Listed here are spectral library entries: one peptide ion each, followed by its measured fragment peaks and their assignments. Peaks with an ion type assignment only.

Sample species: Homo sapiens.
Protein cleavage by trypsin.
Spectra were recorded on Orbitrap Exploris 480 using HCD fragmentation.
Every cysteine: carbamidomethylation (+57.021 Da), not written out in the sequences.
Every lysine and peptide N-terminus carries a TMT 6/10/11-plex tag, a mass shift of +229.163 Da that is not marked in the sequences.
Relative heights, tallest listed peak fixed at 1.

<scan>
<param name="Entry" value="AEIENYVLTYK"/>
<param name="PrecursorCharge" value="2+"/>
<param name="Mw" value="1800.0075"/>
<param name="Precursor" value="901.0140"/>
<productMz>136.0755 230.1702 273.2114 301.2067 376.2754 402.2545 430.2494 515.3373 539.3392 543.3350 640.3864 644.3837 672.3764 753.4708 758.4245 786.4197 852.5394 921.4850 949.4850 1015.6105 1020.5565 1048.5516 1129.6534 1161.6405 1244.6743</productMz>
<intensity>0.20 1.00 0.12 0.20 0.47 0.14 0.60 0.12 0.30 0.26 0.37 0.07 0.31 0.31 0.07 0.45 0.17 0.16 0.47 0.09 0.05 0.40 0.12 0.19 0.06</intensity>
<ann>"imm Y" "whole tag" "a1" "b1" "y1" "a2" "b2" "a3" "y2" "b3" "y3" "a4" "b4" "y4" "a5" "b5" "y5" "a6" "b6" "y6" "a7" "b7" "y7" "b8" "b9-18"</ann>
</scan>
Conf.: 99%

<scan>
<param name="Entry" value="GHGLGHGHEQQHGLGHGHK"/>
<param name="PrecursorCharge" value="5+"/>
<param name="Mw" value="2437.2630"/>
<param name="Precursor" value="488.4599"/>
<productMz>110.0713 167.0923 195.0876 212.6286 230.1710 241.1395 257.1715 285.6821 354.2109 357.8739 376.2758 423.2323 424.2550 467.7751 481.2729 491.7623 492.2633 502.2498 513.3356 521.2585 536.3030 556.2851 566.3626 570.3557 594.3575 596.6372 620.3123 651.3795 684.3430 720.3677 845.4542</productMz>
<intensity>1.00 0.13 0.21 0.13 0.18 0.08 0.09 0.06 0.06 0.03 0.23 0.06 0.05 0.13 0.17 0.04 0.04 0.05 0.10 0.04 0.09 0.09 0.04 0.16 0.07 0.04 0.10 0.09 0.06 0.03 0.04</intensity>
<ann>"imm H" "internal HG-28" "internal HG" "b2^2+" "whole tag" "b3^2+" "y2^2+" "y3^2+" "y4^2+" "y8^3+" "y1" "b7^2+" "b2" "y7^2+" "b3" "b8^2+" "b8^2+ iso1" "b12^3+" "y2" "b13^3+" "y8^2+" "b9^2+" "a4" "y3" "b4" "y14^3+" "b10^2+" "b5" "b11^2+" "y11-17^2+" "b7"</ann>
</scan>
Conf.: 99%

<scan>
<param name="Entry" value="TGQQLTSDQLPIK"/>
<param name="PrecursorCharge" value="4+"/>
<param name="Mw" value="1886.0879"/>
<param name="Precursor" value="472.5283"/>
<productMz>161.0928 189.0862 203.0649 230.1699 244.0931 293.7104 331.1234 359.2526 376.2753 388.2408 488.2961 489.3589 516.2970 586.4102 616.3604 644.3525 757.4440</productMz>
<intensity>0.02 0.02 0.02 0.75 0.03 0.07 0.03 0.03 1.00 0.09 0.05 0.15 0.21 0.44 0.06 0.24 0.08</intensity>
<ann>"internal TS-28" "internal TS" "internal SD" "whole tag" "internal DQ" "y3^2+" "internal SDQ" "y1-17" "y1" "b2" "a3" "y2" "b3" "y3" "a4" "b4" "b5"</ann>
</scan>
Conf.: 99%

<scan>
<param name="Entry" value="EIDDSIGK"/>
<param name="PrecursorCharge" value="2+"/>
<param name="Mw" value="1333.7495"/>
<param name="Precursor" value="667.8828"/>
<productMz>230.1701 331.2159 359.2108 376.2750 433.2969 472.2995 546.3741 587.3219 633.4169 658.8684 702.3511 748.4425 789.3790 863.4714 902.4702 976.5444</productMz>
<intensity>1.00 0.13 0.23 0.33 0.23 0.07 0.06 0.13 0.23 0.07 0.28 0.09 0.12 0.11 0.11 0.14</intensity>
<ann>"whole tag" "a1" "b1" "y1" "y2" "b2" "y3" "b3" "y4" "prec-18^2+" "b4" "y5" "b5" "y6" "b6" "y7"</ann>
</scan>
Conf.: 99%